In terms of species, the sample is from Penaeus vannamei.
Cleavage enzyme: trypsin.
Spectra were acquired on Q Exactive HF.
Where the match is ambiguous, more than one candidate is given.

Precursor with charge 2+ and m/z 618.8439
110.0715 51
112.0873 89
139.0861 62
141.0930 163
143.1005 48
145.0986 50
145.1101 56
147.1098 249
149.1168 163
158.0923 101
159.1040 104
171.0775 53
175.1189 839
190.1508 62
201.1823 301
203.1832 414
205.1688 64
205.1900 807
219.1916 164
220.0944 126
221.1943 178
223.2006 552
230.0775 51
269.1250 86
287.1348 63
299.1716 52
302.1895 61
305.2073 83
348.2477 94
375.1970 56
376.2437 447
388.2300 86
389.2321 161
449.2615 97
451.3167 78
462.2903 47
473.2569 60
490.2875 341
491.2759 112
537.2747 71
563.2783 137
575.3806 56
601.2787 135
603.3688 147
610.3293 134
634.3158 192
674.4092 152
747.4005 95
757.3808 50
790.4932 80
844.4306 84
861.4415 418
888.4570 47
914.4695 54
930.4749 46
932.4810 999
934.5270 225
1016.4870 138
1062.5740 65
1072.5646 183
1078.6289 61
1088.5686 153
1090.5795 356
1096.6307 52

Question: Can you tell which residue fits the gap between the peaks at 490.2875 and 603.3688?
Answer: They sit 113.0813 apart, and that matches leucine or isoleucine (L/I) (residue mass 113.0841).

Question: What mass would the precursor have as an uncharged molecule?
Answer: Neutral mass = 2 × (m/z − 1.00728) = 1235.673 Da.

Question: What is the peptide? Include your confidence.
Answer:
#1 (itraq8)-ANIASTAER (99%)

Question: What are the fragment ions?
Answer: y_1 (175.1189) | y_3 (375.1970) | y_5 (563.2783) | y_6 (634.3158) | y_7 (747.4005) | y_8 (861.4415) | b_1 (376.2437) | b_2 (490.2875) | b_3 (603.3688) | b_4 (674.4092) | b_8 (1062.5740) | y_1-NH3 (158.0923) | y_2-NH3 (287.1348) | a_2 (462.2903) | a_3 (575.3806) | precursor-NH3++ (610.3293) | internal-NIA (299.1716) | Imm-R-NH3 (112.0873)

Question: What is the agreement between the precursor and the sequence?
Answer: The calculated m/z comes out at 618.8461, for an error of -3.6 ppm.

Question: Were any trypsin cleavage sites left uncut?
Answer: Missed cleavages: none.

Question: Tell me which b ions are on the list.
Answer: b1, b2, b3, b4 and b8.

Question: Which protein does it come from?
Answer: glutamate carboxypeptidase II (C7M84_003149, A0A423TNU3), residues 220 to 228.